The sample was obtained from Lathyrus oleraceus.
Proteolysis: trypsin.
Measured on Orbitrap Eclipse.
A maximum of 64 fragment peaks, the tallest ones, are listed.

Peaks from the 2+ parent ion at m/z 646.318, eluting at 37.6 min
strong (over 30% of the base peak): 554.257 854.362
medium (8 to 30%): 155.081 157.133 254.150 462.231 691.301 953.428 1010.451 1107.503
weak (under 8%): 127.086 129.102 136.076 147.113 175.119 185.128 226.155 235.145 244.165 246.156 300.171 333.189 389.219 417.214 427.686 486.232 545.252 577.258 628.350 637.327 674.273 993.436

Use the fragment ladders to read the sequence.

A precursor at m/z 646.318 with charge 2+ means a neutral mass of 1290.621 Da.

For the y series, read from the C-terminus and start from water plus a proton (19.018):
y1 175.119: +156.101 = R
y2 246.156: +71.037 = A
y3 333.189: +87.033 = S
y4 462.231: +129.042 = E
y5 577.258: +115.027 = D
y6 691.301: +114.043 = N
y7 854.362: +163.061 = Y
y8 953.428: +99.066 = V
y9 1010.451: +57.023 = G
y10 1107.503: +97.052 = P
Last y ion to MH+: 184.13 = maybe A + L/I; order not shown

So far the sequence reads {184.13}PGVYNDESAR, with masses in place of the unread parts.

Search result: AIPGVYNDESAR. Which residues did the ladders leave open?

The gap of 184.13 is AI, calculated 184.121.
The whole peptide comes to 1290.620 Da, against 1290.621 measured.

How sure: 99%
Fragment matches:
* 554.257 = y10++
* 854.362 = y7
* 1010.451 = y9
* 1107.503 = y10
* 155.081 = int(PG)
* 691.301 = y6
* 254.150 = int(PGV)
* 953.428 = y8
* 157.133 = a2
* 462.231 = y4
* 577.258 = y5
* 333.189 = y3
* 417.214 = int(PGVY)
* 127.086 = int(PG-CO)
* 175.119 = y1
* 136.076 = Y immonium
* 545.252 = y10-H2O++
* 427.686 = y7++
* 185.128 = b2
* 246.156 = y2
* 993.436 = y9-NH3
* 674.273 = y6-NH3